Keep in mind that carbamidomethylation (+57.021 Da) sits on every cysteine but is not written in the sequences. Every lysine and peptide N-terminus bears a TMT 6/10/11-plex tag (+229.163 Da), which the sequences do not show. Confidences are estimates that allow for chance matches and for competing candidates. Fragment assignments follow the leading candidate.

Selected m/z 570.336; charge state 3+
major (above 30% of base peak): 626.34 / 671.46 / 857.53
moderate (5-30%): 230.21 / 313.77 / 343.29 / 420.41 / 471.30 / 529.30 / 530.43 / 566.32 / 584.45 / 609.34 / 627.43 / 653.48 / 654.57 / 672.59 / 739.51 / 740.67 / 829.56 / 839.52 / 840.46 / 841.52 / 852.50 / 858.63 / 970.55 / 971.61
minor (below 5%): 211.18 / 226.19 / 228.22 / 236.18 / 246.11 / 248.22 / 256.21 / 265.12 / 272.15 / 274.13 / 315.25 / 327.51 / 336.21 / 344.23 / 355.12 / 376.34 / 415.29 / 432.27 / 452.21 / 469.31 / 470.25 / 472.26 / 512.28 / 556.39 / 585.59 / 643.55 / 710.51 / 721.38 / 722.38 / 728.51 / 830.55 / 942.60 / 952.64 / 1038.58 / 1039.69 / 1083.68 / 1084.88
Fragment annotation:
432.27  y_3 +QER
529.30  y_4 +P
265.12  y_4++
626.34  y_5 +P
313.77  y_5++
739.51  y_6 +L
852.50  y_7 +L
1038.58  y_8 +W
343.29  b_1 +I
471.30  b_2 +Q
584.45  b_3 +L
671.46  b_4 +S
857.53  b_5 +W
970.55  b_6 +L
1083.68  b_7 +L
415.29  y_3-NH3
512.28  y_4-NH3
609.34  y_5-NH3
566.32  b_3-H2O
653.48  b_4-H2O
839.52  b_5-H2O
315.25  a_1
556.39  a_3
829.56  a_5
472.26  b_2 13C
530.43  y_4 13C
585.59  b_3 13C
627.43  y_5 13C
654.57  b_4-H2O 13C
672.59  b_4 13C
740.67  y_6 13C
858.63  b_5 13C
971.61  b_6 13C
1039.69  y_8 13C
1084.88  b_7 13C
Rank 1: IQLSWLLPPQER
Conf.: 0.99
Other possibilities: none found
Mods: only the fixed ones; Formula: C77[13C]4H130N19[15N]O20; Monoisotopic mass: 1707.9875 Da; Matched intensity: 85%; Cleavages seen: 9 of 11; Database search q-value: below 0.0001; Protein's organism: Mus musculus; Neutral mass: 1707.986 Da; Residues the ladder does not order: Q10-R12

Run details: Sample from Mus musculus. For digestion, trypsin was used. The experiment used Orbitrap Eclipse as its mass spectrometer. Expect fragment mass errors of up to 0.5 m/z.